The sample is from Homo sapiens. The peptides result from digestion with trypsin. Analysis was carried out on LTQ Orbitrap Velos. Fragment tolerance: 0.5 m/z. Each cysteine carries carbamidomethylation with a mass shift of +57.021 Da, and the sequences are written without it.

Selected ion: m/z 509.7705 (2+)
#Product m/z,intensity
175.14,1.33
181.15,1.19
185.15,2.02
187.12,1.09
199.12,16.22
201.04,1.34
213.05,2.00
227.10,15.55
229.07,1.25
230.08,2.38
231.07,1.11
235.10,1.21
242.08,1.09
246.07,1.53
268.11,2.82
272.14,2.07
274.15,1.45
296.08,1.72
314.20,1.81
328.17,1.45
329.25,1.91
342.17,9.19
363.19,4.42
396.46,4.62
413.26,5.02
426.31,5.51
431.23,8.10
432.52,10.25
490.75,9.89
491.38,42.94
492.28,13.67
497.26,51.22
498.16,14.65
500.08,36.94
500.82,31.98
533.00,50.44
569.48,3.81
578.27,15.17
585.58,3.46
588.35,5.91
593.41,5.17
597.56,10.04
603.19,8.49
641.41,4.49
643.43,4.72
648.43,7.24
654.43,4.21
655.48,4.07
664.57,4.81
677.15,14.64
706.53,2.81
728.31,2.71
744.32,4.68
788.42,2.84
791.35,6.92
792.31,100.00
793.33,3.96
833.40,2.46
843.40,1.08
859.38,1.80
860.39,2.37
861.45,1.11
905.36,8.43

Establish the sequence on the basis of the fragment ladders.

Given a precursor m/z of 509.7705 and a charge of 2+, the neutral mass equals 1017.526 Da.

Beginning at water plus a proton (19.018), read the y ions from the C-terminus:
y ion 268.11: +249.09 = a gap, not read here
y ion 431.23: +163.12 = Y
y ion 578.27: +147.04 = a mass that would fit F, or M(+15.99)
y ion 677.15: +98.88 = V
y ion 792.31: +115.16 = D
y ion 905.36: +113.05 = L/I
Interval from the last y ion to the full peptide (MH+): 113.17 = L/I

b ladder from the N-terminus, baseline proton = 1.007:
b2 227.10: +226.09 = a gap that fits E + P, or L/I + L/I (order open)
b3 342.17: +115.07 = D
b5 588.35: +246.18 = a gap that fits D + M, or F + V, or M(+15.99) + V (order open)
From the final b ion to the full peptide (MH+, water subtracted): 412.17 = a gap, not read here

Putting the steps together: LLDV<147.04>Y<249.09>. This is not a full sequence. Read L as L or I.

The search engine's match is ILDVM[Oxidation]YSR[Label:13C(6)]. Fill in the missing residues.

- M[Oxidation]: calculated 147.035, observed 147.04
- SR[Label:13C(6)]: calculated 249.153, observed 249.09
The whole peptide comes to 1017.526 Da, against 1017.526 measured.

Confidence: 99%
Interpreted peaks: [(268.11, "y2"), (431.23, "y3"), (578.27, "y4"), (677.15, "y5"), (792.31, "y6"), (905.36, "y7"), (227.10, "b2"), (342.17, "b3"), (588.35, "b5"), (199.12, "a2"), (500.82, "precursor-H2O++"), (793.33, "y6 isotope")]